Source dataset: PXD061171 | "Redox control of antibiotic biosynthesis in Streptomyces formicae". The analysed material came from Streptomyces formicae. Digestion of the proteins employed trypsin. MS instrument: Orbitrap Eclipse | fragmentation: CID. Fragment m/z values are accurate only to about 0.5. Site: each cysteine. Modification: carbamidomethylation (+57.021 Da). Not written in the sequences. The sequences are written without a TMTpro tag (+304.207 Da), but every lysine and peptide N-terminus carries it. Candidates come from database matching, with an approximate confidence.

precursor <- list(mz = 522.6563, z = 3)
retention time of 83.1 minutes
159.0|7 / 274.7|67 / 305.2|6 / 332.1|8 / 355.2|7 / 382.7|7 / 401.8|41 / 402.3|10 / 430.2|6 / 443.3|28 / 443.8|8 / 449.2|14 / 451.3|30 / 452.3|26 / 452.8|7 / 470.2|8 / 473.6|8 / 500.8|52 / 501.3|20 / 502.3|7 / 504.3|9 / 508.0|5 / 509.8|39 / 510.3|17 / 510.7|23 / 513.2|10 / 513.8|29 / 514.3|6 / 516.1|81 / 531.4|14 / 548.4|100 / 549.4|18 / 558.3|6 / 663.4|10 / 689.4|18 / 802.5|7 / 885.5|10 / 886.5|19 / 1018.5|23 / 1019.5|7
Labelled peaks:
mz,ion
159.0,imm. W
274.7,y2^2
332.1,y3^2
382.7,y4^2
401.8,b4^2
430.2,y5-H2O^2
443.3,b5-H2O^2
451.3,y1
500.8,b6-H2O^2
509.8,b6^2
531.4,y2-NH3
548.4,y2
549.4,y2 iso1
558.3,b7^2
663.4,y3
689.4,b3
802.5,b4
885.5,b5-H2O
1018.5,b6
1019.5,b6 iso1
Best hit: WVVLTDPK (prob. 99%)
Precursor error: -0.2 ppm
Matched intensity: 61%
Protein: L-proline glycine betaine binding ABC transporter protein ProX (KY5_3270, A0A291Q9P9)
Protein's organism: Streptomyces formicae
Order taken from the database: W1-V3